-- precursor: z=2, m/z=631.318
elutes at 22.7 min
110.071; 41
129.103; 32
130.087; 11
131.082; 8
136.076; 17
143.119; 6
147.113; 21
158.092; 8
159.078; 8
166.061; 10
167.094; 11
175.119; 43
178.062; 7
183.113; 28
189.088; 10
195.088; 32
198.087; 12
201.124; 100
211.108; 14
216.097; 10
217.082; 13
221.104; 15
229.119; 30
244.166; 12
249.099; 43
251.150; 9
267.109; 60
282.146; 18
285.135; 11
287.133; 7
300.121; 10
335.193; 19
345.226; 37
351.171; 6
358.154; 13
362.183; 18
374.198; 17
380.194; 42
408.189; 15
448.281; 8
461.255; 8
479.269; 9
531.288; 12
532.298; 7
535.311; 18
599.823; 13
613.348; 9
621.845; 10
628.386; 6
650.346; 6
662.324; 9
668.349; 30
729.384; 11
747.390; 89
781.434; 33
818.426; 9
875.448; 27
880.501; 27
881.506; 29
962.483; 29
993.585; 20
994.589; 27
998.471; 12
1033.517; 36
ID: EVASGAPDSLTSK, probability 99%
Explained intensity: 40% | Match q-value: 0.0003 | Species: Triticum aestivum | Observed mass: 1260.621 Da | Order not fixed by the main ion series: E1-V2, P7-D8, T11-S12
Peak annotations: 129.103 is y1-H2O | 130.087 is y1-NH3 | 147.113 is y1 | 198.087 is int. ASG-H2O | 201.124 is a2 | 211.108 is b2-H2O | 216.097 is int. ASG | 229.119 is b2 | 282.146 is b3-H2O | 287.133 is int. ASGA | 300.121 is int. PDS | 335.193 is y3 | 374.198 is y7++ | 448.281 is y4 | 535.311 is y5 | 729.384 is y7-H2O | 747.390 is y7 | 818.426 is y8 | 875.448 is y9 | 962.483 is y10 | 1033.517 is y11

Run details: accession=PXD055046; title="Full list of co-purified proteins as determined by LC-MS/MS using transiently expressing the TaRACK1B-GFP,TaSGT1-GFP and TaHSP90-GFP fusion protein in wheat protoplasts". The sample material stems from Triticum aestivum. Sample details: material: protoplasts; genotype: transient expression of TaSGT1-GFP; treatment: bait TaSGT1-GFP; time: 16 h after transfection; extract: immunoprecipitation eluate. Protease for the digest: trypsin. Which fragmentation method? HCD.